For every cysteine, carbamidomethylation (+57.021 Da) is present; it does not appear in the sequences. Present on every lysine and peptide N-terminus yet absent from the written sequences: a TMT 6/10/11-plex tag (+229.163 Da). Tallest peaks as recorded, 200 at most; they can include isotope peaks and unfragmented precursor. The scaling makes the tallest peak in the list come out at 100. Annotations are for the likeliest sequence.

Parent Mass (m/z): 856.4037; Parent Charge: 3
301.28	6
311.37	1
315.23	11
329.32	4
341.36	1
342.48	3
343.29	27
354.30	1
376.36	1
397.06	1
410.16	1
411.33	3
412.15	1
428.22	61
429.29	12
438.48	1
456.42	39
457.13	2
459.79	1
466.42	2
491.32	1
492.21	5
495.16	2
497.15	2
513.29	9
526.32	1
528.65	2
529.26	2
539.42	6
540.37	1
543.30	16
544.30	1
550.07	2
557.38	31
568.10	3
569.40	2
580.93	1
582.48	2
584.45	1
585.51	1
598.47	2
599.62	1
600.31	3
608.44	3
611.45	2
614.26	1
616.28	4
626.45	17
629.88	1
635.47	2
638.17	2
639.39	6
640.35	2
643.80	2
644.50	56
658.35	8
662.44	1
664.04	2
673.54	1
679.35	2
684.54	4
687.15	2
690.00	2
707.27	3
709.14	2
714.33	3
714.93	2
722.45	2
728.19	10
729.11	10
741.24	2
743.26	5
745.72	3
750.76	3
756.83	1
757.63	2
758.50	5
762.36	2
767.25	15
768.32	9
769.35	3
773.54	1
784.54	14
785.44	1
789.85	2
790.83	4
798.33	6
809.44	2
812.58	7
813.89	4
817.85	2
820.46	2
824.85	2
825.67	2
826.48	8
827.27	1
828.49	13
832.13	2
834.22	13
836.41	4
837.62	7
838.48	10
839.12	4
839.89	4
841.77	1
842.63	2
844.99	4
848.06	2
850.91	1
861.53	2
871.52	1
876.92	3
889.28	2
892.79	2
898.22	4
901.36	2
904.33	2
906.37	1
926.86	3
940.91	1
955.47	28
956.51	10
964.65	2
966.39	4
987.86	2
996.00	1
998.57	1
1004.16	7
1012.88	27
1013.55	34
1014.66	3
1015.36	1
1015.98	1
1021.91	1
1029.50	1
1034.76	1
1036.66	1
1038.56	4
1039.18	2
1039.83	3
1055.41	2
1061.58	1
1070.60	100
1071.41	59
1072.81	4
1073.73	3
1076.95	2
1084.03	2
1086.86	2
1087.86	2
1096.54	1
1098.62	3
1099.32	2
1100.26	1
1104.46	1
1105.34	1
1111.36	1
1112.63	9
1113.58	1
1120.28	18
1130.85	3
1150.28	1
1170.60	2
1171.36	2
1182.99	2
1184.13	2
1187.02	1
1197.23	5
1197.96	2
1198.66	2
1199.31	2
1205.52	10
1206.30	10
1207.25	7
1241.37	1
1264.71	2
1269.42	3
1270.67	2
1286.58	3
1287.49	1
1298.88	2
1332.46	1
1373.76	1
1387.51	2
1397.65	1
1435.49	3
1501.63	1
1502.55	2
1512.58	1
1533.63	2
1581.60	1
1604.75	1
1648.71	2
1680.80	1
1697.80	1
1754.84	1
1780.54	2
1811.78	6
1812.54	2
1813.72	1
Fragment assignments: -
Proposed peptide: no confident match
Neutral mass: 2566.189 Da

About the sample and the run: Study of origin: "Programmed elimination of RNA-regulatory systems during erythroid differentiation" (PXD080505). The study's record names Homo sapiens and Mus musculus. Experimental condition: material: sorted blood reticulocytes; method: TMT multiplexed, SPS-MS3 with FAIMS; fraction: BPRP fraction 03. For digestion, trypsin was used. Fragmentation mode: CID. Fragments were measured at unit resolution, so match them within 0.5 m/z.